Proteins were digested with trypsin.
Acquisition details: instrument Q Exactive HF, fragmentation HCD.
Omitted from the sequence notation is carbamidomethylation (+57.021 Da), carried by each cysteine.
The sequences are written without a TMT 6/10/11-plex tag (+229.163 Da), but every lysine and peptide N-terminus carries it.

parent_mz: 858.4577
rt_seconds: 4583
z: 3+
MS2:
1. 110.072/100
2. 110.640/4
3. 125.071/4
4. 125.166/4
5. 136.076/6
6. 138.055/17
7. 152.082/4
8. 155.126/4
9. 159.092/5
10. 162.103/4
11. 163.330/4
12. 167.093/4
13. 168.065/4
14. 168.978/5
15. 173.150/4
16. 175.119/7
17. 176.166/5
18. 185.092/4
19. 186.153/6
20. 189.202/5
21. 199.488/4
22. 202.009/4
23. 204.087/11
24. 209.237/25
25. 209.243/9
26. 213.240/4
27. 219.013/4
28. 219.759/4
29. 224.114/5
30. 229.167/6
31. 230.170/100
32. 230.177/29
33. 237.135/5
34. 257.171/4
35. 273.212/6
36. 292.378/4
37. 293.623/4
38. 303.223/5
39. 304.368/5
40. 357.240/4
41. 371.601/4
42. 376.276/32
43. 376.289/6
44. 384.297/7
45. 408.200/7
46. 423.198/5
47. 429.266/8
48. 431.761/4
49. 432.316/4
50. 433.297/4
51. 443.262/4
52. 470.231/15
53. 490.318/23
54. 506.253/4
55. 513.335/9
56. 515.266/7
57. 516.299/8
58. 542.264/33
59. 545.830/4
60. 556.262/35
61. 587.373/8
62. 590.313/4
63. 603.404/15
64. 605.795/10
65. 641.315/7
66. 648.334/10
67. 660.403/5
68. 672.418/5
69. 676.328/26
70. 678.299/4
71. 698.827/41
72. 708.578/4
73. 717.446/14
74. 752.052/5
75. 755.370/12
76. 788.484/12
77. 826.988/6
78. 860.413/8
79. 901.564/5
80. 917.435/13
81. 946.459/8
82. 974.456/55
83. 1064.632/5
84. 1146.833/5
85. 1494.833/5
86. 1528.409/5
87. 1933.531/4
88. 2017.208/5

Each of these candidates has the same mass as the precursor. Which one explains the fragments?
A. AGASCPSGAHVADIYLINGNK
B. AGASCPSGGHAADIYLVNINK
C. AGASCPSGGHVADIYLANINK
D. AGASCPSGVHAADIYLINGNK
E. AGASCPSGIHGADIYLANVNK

C

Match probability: 99%
Explained peaks:
mz,ion
376.276,y1
490.318,y2
603.404,y3
717.446,y4
788.484,y5
901.564,y6
1064.632,y7
429.266,b3
516.299,b4
676.328,b5
860.413,b7
917.435,b8
974.456,b9
556.262,b10²⁺
605.795,b11²⁺
641.315,b12²⁺
698.827,b13²⁺
755.370,b14²⁺
273.212,a1
648.334,a5
946.459,a9
185.092,PS internal
237.135,HV internal
423.198,HVAD internal
110.072,immonium H
136.076,immonium Y
230.170,intact tag